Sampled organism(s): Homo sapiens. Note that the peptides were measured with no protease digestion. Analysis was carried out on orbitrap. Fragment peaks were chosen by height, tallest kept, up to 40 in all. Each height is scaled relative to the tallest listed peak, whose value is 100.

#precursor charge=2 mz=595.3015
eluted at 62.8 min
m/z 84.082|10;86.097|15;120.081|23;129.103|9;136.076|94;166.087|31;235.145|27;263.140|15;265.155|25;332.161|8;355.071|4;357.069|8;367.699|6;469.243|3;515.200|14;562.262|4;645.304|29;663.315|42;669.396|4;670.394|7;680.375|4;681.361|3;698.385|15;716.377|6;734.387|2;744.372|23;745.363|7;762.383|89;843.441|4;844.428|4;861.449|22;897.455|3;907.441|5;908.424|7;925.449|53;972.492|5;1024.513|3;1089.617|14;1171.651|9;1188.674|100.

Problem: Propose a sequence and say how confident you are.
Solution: KM(+15.99)ATNTVYVF
Assignment confidence: confident, 99%

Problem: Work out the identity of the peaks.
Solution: 166.087 (y_1), 265.155 (y_2), 562.262 (b_5), 663.315 (b_6), 332.161 (b_6^2), 762.383 (b_7), 925.449 (b_8), 1024.513 (b_9), 645.304 (b_6-H2O), 698.385 (b_7-CH4SO), 744.372 (b_7-H2O), 745.363 (b_7-NH3), 861.449 (b_8-CH4SO), 907.441 (b_8-H2O), 908.424 (b_8-NH3), 734.387 (a_7), 897.455 (a_8), 235.145 (int. VY-CO), 263.140 (int. VY), 84.082 (imm(K-NH3)), 120.081 (imm(F)), 136.076 (imm(Y))

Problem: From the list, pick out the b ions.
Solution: b5, b6, b7, b8 and b9.

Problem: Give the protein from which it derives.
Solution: DNA-directed RNA polymerase II subunit RPB2 (POLR2B, P30876), residues 199 to 208.

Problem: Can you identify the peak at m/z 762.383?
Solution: m/z 762.383 is due to b_7, that is, the first 7 residues (KMATNTV), charge 1+.